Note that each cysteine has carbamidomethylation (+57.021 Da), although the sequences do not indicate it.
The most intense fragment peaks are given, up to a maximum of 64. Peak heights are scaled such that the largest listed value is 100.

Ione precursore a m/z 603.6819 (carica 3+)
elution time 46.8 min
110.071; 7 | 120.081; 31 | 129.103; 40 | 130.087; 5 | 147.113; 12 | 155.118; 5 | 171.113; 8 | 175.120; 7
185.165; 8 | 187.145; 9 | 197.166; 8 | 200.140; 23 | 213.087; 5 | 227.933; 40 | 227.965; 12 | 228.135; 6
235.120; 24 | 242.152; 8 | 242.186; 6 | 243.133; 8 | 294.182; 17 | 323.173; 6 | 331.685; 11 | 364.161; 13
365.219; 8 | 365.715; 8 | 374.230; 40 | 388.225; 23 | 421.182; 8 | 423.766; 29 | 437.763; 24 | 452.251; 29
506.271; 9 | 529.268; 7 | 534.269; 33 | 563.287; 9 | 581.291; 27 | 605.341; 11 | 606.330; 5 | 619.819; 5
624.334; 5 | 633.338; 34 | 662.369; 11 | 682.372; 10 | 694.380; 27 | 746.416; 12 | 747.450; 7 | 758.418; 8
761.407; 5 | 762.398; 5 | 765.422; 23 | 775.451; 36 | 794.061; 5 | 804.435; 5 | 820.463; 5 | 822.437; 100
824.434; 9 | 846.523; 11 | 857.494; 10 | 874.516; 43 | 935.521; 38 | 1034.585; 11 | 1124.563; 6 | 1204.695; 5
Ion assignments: {"y1": 147.113, "y2": 294.182, "y3": 365.219, "y4": 452.251, "y5": 581.291, "y6": 694.380, "y7": 765.422, "y8": 822.437, "y9": 935.521, "y10": 1034.585, "y12": 1204.695, "b2": 242.186, "b5": 605.341, "b6": 662.369, "b6^2": 331.685, "b7": 775.451, "b7^2": 388.225, "b8": 874.516, "b8^2": 437.763, "y1-H2O": 129.103, "y1-NH3": 130.087, "y5-H2O": 563.287, "y8-H2O": 804.435, "b6-NH3^2": 323.173, "b8-NH3": 857.494, "a7": 747.450, "a8": 846.523, "internal GL": 171.113, "internal PH": 235.120, "internal IGA": 242.152, "internal LE": 243.133, "internal PHE": 364.161, "internal PHEG": 421.182, "internal PHEGL": 534.269, "internal PHEGLV": 633.338, "imm(H)": 110.071, "imm(F)": 120.081}
Assignment: KIPHEGLVIGALESAFK
Chance of being right: 0.99
Mods: none | Error: +2.3 ppm | Share of listed intensity explained: 71% | Bonds covered: 13 of 16 | Species: Heterocephalus glaber | Stretches of unproven order: K1-I2, P3-E5

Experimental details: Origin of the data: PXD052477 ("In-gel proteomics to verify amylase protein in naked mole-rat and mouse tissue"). Organisms in this study: Mus musculus and Heterocephalus glaber. Sample details: extract: in-gel tryptic digest. Digestion enzyme: trypsin. Measured on Orbitrap Exploris 480 (HCD).